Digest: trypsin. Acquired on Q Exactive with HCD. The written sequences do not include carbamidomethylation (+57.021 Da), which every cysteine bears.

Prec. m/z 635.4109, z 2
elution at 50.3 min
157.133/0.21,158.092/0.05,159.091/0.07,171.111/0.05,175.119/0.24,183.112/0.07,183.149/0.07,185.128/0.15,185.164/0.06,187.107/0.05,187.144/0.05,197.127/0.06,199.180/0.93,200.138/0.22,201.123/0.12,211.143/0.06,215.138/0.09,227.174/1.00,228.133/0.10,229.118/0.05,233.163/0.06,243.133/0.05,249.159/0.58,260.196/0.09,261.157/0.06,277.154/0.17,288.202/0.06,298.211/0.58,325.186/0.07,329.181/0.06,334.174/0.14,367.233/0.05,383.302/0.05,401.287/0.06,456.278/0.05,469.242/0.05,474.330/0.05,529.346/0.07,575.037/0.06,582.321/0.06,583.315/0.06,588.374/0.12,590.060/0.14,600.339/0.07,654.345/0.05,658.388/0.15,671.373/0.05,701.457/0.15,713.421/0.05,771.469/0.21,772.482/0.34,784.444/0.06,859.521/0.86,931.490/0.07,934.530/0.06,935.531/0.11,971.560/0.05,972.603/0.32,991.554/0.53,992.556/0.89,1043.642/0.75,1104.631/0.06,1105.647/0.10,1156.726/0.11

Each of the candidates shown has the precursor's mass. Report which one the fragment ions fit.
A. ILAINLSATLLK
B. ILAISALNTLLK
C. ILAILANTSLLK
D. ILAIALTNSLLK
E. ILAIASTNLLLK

The answer is B. b and y ions that find a matching peak: 8 for A, 11 for B, 7 for C, 7 for D and 9 for E.

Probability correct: 0.99
Assignments:
227.174,b2
199.180,a2
859.521,y8
1043.642,y10
298.211,b3
772.482,y7
972.603,y9
200.138,int. LN-CO
157.133,int. LA-CO
701.457,y6
185.128,int. LA
588.374,y5
201.123,int. IS
1156.726,y11
228.133,int. LN
215.138,int. TL
260.196,y2
183.112,int. IS-H2O
197.127,int. TL-H2O
329.181,int. LNT
474.330,y4
187.144,int. TL-CO